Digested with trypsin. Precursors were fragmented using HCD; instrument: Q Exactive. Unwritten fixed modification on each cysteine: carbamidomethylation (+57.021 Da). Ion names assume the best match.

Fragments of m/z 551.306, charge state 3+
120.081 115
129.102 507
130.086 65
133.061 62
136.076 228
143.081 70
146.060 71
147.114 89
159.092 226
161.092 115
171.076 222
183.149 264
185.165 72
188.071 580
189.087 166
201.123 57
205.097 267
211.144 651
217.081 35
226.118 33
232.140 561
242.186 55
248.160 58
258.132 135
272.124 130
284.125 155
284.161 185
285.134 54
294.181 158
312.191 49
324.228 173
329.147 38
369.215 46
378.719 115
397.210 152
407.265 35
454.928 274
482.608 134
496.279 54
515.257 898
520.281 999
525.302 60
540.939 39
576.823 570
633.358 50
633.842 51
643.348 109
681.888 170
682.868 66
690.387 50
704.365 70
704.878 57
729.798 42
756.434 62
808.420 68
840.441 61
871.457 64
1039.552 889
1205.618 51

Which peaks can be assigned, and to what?
y2 = 232.140, y5 = 515.257, y5++ = 258.132, y6 = 643.348, y7 = 756.434, y7++ = 378.719, y8 = 871.457, y10 = 1039.552, y10++ = 520.281, y11++ = 576.823, y12++ = 633.358, y13++ = 681.888, y13+++ = 454.928, b2 = 189.087, b2-H2O = 171.076, b3-H2O = 272.124, a2 = 161.092, internal-PI-CO = 183.149, internal-PI = 211.144, internal-LK = 242.186, internal-PAD = 284.125, internal-TPI-H2O = 294.181, internal-TPI = 312.191, internal-PII = 324.228, internal-IPAD = 397.210, internal-PADLK = 525.302

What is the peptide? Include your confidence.
TSTPIIPADLKPADGR, probability 99%